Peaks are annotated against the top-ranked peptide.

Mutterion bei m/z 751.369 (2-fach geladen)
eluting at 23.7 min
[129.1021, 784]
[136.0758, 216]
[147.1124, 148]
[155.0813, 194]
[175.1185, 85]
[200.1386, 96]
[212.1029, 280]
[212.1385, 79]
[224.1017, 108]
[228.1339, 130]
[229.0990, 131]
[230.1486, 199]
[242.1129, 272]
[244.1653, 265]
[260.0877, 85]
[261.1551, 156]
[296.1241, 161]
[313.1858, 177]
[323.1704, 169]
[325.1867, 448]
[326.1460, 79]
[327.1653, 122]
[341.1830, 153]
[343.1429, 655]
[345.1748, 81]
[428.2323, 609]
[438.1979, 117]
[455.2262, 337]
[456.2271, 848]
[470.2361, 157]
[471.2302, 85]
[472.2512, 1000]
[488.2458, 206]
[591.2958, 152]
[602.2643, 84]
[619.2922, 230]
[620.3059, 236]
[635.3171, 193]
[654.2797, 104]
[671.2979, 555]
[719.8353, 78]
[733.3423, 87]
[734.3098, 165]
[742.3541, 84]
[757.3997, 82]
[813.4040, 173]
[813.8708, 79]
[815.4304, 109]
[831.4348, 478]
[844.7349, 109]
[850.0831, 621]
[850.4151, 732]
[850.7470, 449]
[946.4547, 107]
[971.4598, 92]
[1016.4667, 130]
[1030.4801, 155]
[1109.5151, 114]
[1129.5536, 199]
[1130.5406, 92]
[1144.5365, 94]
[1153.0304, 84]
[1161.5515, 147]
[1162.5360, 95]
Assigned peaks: 147.11 = y1, 261.16 = y2, 488.25 = y4, 635.32 = y5, 831.43 = y7, 946.45 = y8, 1161.55 = y10, 155.08 = b2, 242.11 = b3, 341.18 = b4, 455.23 = b5, 671.30 = b7, 129.10 = y1-18, 470.24 = y4-18, 1030.48 = y9-17, 224.10 = b3-18, 323.17 = b4-18, 438.20 = b5-17, 1109.52 = b11-18, 313.19 = a4, 742.35 = p-18^2+
Likeliest peptide: PGSVNTDPVFP[Oxidation]NNK, probability 45% or PGSVNTDP[Oxidation]VFPNNK, probability 15%

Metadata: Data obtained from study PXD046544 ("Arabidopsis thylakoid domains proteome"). The biological material was derived from Arabidopsis thaliana. The study maps the protein composition of thylakoid membrane domains (grana, grana margins or connecting domain, curvature, stroma lamellae) in Arabidopsis. Thylakoids were fractionated by digitonin solubilisation and differential centrifugation, and fractions were analysed by shotgun proteomics. The two runs here are a grana and a stroma lamellae fraction. Conditions of this sample: strain: Col-0; genotype: wild type; material: thylakoid stroma lamellae fraction. Enzymatic digestion was performed using trypsin. For these measurements the instrument was Q Exactive and fragmentation was done by HCD.